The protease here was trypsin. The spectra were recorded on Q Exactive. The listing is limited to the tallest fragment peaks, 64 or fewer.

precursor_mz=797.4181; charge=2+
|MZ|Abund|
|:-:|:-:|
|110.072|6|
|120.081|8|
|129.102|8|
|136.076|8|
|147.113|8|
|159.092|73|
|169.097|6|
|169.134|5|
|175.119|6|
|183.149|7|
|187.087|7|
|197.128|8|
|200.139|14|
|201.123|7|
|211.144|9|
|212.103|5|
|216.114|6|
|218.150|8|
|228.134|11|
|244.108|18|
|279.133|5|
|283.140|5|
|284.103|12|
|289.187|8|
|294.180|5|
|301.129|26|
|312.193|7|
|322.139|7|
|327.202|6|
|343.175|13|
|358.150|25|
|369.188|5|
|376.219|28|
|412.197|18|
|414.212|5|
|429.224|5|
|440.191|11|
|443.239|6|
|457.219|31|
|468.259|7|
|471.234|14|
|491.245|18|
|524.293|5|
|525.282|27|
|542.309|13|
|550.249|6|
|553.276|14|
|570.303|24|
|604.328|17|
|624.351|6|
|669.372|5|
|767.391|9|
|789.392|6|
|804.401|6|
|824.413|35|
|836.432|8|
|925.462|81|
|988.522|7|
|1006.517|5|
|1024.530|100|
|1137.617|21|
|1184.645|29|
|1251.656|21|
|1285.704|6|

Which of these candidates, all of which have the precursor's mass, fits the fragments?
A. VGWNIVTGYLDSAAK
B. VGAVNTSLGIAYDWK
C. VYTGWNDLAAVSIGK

Candidate A. b and y ions that find a matching peak: 16 for A, 3 for B and 1 for C.

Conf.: 99%
Explained peaks: y1 (147.113), y2 (218.150), y3 (289.187), y4 (376.219), y5 (491.245), y6 (604.328), y7 (767.391), y8 (824.413), y9 (925.462), y10 (1024.530), y11 (1137.617), y12 (1251.656), b3 (343.175), b4 (457.219), b5 (570.303), b6 (669.372), y2-H2O (200.139), y2-NH3 (201.123), y10-H2O (1006.517), b4-NH3 (440.191), b5-NH3 (553.276), a2 (129.102), a4 (429.224), a5 (542.309), int. GW-CO (216.114), int. NI (228.134), int. GW (244.108), int. WN (301.129), int. TGY (322.139), int. NIV (327.202), int. GWN (358.150), int. WNI (414.212), int. GWNI (471.234), Imm-Y (136.076), Imm-W (159.092)